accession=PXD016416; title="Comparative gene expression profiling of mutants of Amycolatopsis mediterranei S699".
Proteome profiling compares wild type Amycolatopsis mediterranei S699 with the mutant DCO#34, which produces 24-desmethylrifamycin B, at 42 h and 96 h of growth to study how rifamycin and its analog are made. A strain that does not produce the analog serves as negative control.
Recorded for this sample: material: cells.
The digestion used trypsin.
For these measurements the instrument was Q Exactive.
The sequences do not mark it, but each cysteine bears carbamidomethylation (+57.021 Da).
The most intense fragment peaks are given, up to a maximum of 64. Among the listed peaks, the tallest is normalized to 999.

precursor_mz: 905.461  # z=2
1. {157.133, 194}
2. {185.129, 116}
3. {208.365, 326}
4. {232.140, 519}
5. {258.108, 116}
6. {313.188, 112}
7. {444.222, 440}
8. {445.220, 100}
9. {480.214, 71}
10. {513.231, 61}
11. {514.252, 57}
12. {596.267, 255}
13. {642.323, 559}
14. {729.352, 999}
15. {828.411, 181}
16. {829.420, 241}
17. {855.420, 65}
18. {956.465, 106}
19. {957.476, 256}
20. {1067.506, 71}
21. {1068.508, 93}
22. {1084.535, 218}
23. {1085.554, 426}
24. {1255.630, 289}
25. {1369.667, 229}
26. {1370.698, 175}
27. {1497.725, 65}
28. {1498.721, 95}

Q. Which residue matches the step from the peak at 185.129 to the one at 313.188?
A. The gap equals 128.059 and corresponds to glutamine (Q), which has a residue mass of 128.059.

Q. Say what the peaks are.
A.
- y2, 232.140
- y4, 444.222
- y6, 642.323
- y7, 729.352
- y8, 828.411
- y9, 956.465
- y10, 1084.535
- y14, 1497.725
- b2, 185.129
- b3, 313.188
- y10-NH3, 1067.506
- b6-NH3, 596.267
- a2, 157.133
- int QE, 258.108
- y10-NH3 iso1, 1068.508
- y14 iso1, 1498.721

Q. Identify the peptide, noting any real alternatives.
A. ALQENGIQQVSPTPDGR
How sure: 99%